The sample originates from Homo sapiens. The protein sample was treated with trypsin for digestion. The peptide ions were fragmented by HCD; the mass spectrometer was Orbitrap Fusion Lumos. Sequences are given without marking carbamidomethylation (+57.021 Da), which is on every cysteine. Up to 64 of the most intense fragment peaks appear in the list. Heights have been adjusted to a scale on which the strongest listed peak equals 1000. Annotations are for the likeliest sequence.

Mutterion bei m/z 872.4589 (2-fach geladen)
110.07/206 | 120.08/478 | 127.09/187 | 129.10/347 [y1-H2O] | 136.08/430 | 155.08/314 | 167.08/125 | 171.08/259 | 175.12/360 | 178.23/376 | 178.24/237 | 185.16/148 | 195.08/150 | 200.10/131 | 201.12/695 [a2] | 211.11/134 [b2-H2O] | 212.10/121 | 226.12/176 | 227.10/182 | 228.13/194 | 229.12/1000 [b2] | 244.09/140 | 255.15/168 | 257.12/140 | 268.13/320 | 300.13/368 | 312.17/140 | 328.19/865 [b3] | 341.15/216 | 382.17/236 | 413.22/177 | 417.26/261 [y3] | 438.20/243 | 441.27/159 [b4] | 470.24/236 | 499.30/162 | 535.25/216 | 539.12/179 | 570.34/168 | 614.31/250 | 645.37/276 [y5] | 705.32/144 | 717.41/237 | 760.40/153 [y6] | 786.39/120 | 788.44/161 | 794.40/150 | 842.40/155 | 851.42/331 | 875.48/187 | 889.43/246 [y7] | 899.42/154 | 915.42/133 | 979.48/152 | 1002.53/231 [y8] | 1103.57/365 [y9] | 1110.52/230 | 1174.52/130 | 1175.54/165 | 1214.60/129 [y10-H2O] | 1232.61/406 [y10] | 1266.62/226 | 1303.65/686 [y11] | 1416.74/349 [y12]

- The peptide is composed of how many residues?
  15 residues.

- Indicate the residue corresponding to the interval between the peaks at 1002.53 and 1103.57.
  A difference of 101.04 is observed; it matches threonine (T), residue mass 101.05.

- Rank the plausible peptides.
  1. DIVIAETLEDLDRNK (near certain, 99%)

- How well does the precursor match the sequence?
  The m/z calculates to 872.4598, so the error is -1.0 ppm.

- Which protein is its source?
  Reticulocalbin-3 (RCN3, Q96D15), residues 202 to 216.